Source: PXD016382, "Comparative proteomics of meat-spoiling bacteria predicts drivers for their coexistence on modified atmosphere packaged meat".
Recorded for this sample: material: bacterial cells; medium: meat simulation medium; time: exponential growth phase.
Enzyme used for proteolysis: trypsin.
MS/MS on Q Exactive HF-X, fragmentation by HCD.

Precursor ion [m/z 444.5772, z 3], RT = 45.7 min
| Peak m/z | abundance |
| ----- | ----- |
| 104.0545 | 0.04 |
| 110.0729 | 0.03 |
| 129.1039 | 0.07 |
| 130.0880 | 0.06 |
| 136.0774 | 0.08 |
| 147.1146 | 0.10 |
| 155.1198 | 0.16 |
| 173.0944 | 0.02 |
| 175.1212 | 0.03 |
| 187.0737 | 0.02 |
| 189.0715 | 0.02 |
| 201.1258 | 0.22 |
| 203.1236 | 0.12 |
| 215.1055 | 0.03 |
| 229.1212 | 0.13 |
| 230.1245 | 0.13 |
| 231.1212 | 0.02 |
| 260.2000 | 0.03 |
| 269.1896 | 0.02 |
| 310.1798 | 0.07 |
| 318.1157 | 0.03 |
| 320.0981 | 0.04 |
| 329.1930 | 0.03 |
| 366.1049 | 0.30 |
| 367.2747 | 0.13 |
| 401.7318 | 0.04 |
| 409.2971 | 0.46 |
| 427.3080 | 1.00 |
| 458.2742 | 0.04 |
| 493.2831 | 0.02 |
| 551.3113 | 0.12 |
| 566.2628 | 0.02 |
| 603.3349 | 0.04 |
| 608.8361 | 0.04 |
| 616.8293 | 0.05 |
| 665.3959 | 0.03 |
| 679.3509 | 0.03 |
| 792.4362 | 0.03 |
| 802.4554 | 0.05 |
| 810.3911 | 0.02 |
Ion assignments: 104.0545: immonium M | 110.0729: immonium H | 129.1039: y1-H2O | 130.0880: y1-NH3 | 136.0774: immonium Y | 147.1146: y1 | 203.1236: a2 | 231.1212: b2 | 310.1798: y2 | 318.1157: int(MGE) | 401.7318: y6++ | 458.2742: y7++ | 493.2831: int(LHEI) | 551.3113: y9++ | 616.8293: y10++ | 665.3959: y5 | 802.4554: y6
Assignment: VMGELHEILYK
Match confidence: 99%
Mods: none
Elemental formula: C61H98N14O17S
Precursor mass error: +10.7 ppm
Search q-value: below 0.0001
Protein: Ribonuclease R (rnr, A0AB35FX91)
Protein positions: 403-413
Neutral mass: 1330.710 Da
Residues the ladder does not order: G3-E4, E7-L9